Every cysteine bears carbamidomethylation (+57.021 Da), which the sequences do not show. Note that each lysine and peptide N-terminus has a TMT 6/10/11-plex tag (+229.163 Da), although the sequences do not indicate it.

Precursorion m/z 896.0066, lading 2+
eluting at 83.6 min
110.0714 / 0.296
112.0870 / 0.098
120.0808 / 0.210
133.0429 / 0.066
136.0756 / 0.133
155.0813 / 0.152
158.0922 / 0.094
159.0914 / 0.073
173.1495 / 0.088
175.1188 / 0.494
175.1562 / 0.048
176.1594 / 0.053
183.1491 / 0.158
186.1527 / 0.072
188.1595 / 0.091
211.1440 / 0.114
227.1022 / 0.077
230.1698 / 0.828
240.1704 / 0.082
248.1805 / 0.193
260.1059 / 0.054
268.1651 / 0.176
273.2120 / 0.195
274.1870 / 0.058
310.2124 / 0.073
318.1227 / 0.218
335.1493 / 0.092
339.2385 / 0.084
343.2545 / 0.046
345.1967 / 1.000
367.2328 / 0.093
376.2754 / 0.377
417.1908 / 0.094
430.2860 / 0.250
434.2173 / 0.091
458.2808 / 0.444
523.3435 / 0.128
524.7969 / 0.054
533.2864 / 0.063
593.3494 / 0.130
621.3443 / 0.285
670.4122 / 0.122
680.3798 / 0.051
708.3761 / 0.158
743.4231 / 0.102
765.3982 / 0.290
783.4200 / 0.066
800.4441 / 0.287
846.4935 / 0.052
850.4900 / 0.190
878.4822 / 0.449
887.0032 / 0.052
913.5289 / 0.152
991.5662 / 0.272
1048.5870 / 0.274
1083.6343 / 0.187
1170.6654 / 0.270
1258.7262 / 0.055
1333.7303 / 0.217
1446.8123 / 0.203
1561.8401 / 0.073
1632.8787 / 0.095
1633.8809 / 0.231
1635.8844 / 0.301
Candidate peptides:
#1 DLYSGLIGPLVVCR (very high)
Chemical formula: C78[13C]4H136N19[15N]O22S
Precursor mass error: +1.3 ppm
Matched intensity: 73%
Bonds covered: 12 of 13
Protein match: ferroxidase (CP, A0A669EL57)
Species: Oreochromis niloticus
Precursor neutral mass: 1789.999 Da
Residues the ladder does not order: P9-L10
Annotated peaks:
Imm-R-NH3	112.0870
Imm-C(cam)	133.0429
Imm-Y	136.0756
internal-GP	155.0813
y1-NH3	158.0922
y1	175.1188
internal-PL-CO	183.1491
internal-PL	211.1440
cleaved tag	230.1698
internal-VC	260.1059
internal-IGP	268.1651
internal-PLV	310.2124
y2-NH3	318.1227
y2	335.1493
b1	345.1967
internal-GPLV	367.2328
y3-NH3	417.1908
a2	430.2860
y3	434.2173
b2	458.2808
y4	533.2864
a3	593.3494
b3	621.3443
a4	680.3798
b4	708.3761
y6	743.4231
b5	765.3982
y7-NH3	783.4200
y7	800.4441
a6	850.4900
b6	878.4822
p-H2O++	887.0032
y8	913.5289
b7	991.5662
b8	1048.5870
y10	1083.6343
y11	1170.6654
b10	1258.7262
y12	1333.7303
y13	1446.8123

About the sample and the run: Species: Oreochromis niloticus niloticus. Experimental condition: fraction: 10. Proteolytic enzyme: trypsin. Measured on Q Exactive (HCD).